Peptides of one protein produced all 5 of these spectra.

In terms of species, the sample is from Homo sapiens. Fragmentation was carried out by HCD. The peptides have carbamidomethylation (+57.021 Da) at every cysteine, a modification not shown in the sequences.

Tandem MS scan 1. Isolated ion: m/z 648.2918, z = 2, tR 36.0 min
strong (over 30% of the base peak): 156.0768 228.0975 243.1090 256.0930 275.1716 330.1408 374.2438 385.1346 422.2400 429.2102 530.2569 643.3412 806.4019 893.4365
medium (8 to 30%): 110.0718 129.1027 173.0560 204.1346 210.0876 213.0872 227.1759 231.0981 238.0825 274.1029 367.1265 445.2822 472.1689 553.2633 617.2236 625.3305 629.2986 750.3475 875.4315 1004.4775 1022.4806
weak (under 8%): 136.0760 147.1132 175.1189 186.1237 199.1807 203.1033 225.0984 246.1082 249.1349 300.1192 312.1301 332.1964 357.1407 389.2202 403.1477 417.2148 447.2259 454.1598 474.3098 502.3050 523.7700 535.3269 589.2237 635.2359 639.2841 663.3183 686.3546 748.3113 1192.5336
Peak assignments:
y1 +H	156.0768
y2 +S	243.1090
y3 +S	330.1408
y4 +V	429.2102
y5 +T	530.2569
y6 +L	643.3412
y7 +Y	806.4019
y8 +S	893.4365
y8^2	447.2259
y9 +E	1022.4806
b2 +DG	173.0560
b3 +T	274.1029
b4 +E	403.1477
y2-H2O	225.0984
y3-H2O	312.1301
y6-H2O	625.3305
y8-H2O	875.4315
y9-H2O	1004.4775
y10-H2O^2	553.2633
b3-H2O	256.0930
b4-H2O	385.1346
b5-H2O	472.1689
b6-H2O	635.2359
b7-H2O	748.3113
a3	246.1082
prec-H2O^2	639.2841
TE-CO internal	203.1033
TE-H2O internal	213.0872
TE internal	231.0981
immonium H	110.0718
immonium Y	136.0760
Ranked matches: {"DGTESYLTVSSH": "confident, 99%"}

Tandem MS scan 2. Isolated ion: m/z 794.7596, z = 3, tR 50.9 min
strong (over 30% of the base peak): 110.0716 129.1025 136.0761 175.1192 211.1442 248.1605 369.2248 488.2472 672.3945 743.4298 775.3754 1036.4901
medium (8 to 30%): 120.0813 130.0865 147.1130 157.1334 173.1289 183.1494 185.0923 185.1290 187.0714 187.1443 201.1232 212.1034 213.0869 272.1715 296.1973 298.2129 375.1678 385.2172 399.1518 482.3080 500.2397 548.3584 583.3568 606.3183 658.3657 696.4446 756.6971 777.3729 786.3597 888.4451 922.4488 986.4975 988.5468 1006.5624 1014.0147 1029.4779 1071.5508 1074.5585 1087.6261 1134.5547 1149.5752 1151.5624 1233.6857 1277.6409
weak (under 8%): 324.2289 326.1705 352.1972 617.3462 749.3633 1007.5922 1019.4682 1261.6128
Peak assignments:
y1 +K	147.1130
y2 +T	248.1605
y3 +H	385.2172
y4 +D	500.2397
y6 +FQ	775.3754
y7 +F	922.4488
y8 +N	1036.4901
y9 +I	1149.5752
y10 +Q	1277.6409
y17^2	986.4975
b2 +AI	185.1290
b3 +I	298.2129
b5 +LH	548.3584
b10	1006.5624
b12 +VQ	1233.6857
b12^2	617.3462
y1-H2O	129.1025
y1-NH3	130.0865
y8-NH3	1019.4682
b10-H2O	988.5468
b11-H2O	1087.6261
a2	157.1334
immonium H	110.0716
immonium F	120.0813
Ranked matches: {"AIILHLSNGSVQINFFQDHTK": "confident, 99%"}

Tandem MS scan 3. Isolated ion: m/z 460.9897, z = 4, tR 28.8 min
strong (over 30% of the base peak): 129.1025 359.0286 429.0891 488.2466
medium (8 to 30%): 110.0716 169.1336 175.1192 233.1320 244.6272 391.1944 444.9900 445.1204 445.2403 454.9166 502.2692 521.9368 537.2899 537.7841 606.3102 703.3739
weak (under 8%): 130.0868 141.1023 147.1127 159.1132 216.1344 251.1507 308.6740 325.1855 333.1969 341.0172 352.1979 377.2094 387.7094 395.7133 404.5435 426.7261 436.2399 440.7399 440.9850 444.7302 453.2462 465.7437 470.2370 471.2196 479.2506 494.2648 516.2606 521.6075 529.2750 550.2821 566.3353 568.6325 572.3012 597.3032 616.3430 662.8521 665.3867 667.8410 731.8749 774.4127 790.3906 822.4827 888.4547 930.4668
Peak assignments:
y1 +R	175.1192
y3 +SE	391.1944
y4 +P	488.2466
y4^2	244.6272
y5 +K	616.3430
y5^2	308.6740
y6 +S	703.3739
y7 +A	774.4127
y7^2	387.7094
y8 +N	888.4547
y8^2	444.7302
y9^2 +V	494.2648
y10^2 +S	537.7841
y11^2 +H	606.3102
y11^3	404.5435
y12^2 +L	662.8521
y4-H2O	470.2370
y4-NH3	471.2196
y11-H2O^2	597.3032
b3-CH4SO	325.1855
b4-CH4SO	453.2462
a2	233.1320
prec-CH4SO^4	444.9900
SK internal	216.1344
LH internal	251.1507
immonium H	110.0716
prec-CH4SO^4+i	445.2403
Ranked matches: {"M[Oxidation]LQQLHSVNASKPSER": "confident, 99%"}

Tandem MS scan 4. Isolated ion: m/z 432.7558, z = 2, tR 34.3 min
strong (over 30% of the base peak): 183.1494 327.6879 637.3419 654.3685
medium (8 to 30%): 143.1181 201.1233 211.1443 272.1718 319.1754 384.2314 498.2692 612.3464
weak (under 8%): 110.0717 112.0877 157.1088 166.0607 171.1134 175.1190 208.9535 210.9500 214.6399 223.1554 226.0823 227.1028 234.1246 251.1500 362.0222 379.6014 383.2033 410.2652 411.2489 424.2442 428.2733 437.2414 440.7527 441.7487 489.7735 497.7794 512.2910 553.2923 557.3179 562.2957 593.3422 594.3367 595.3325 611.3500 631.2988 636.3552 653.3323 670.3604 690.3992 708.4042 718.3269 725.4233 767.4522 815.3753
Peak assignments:
y1 +R	175.1190
y2 +P	272.1718
y3 +R	428.2733
y4 +E	557.3179
y5 +P	654.3685
y5^2	327.6879
y6 +L	767.4522
y6^2	384.2314
b2 +PL	211.1443
b4 +PE	437.2414
b5 +R	593.3422
b6 +P	690.3992
y1-H2O	157.1088
y3-H2O	410.2652
y3-NH3	411.2489
y5-H2O	636.3552
y5-NH3	637.3419
y5-NH3^2	319.1754
a2	183.1494
prec-NH3^2	424.2442
PE internal	227.1028
PER internal	383.2033
immonium R-NH3	112.0877
Ranked matches: {"PLPERPR": "confident, 99%"}

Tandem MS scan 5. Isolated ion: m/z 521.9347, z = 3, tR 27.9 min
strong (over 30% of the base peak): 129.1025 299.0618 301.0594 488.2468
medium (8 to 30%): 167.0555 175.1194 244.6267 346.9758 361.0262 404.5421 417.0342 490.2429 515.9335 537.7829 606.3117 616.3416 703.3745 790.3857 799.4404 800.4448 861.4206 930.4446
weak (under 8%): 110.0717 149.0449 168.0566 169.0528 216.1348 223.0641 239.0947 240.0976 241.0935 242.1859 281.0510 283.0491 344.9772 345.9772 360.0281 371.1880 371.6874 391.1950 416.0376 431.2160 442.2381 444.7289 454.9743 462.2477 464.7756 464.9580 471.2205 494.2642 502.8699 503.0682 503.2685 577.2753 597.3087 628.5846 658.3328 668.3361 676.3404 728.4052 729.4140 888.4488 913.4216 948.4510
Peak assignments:
y1 +R	175.1194
y3 +SE	391.1950
y4 +P	488.2468
y4^2	244.6267
y5 +K	616.3416
y6 +S	703.3745
y8 +NA	888.4488
y8^2	444.7289
y9^2 +V	494.2642
y10^2 +S	537.7829
y11^2 +H	606.3117
y11^3	404.5421
y12^3 +L	442.2381
b2 +[Gln->pyro-Glu]-QQ	240.0976
b4 +LH	490.2429
b5 +S	577.2753
b6 +V	676.3404
b7 +N	790.3857
b8 +A	861.4206
b8^2	431.2160
b9 +S	948.4510
y4-NH3	471.2205
y11-H2O^2	597.3087
b6-H2O	658.3328
b9-H2O	930.4446
a4	462.2477
prec-H2O^3	515.9335
SK internal	216.1348
immonium H	110.0717
Ranked matches: {"[Gln->pyro-Glu]-QQLHSVNASKPSER": "confident, 99%"}

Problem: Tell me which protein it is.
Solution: Serine/threonine-protein kinase PLK1 (PLK1, P53350).

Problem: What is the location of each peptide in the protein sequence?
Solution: PLPERPR (350-356), MLQQLHSVNASKPSER (377-392), QQLHSVNASKPSER (379-392), DGTESYLTVSSH (457-468), AIILHLSNGSVQINFFQDHTK (520-540).

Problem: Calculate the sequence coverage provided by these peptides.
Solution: Covered residues: 56/603 (9%).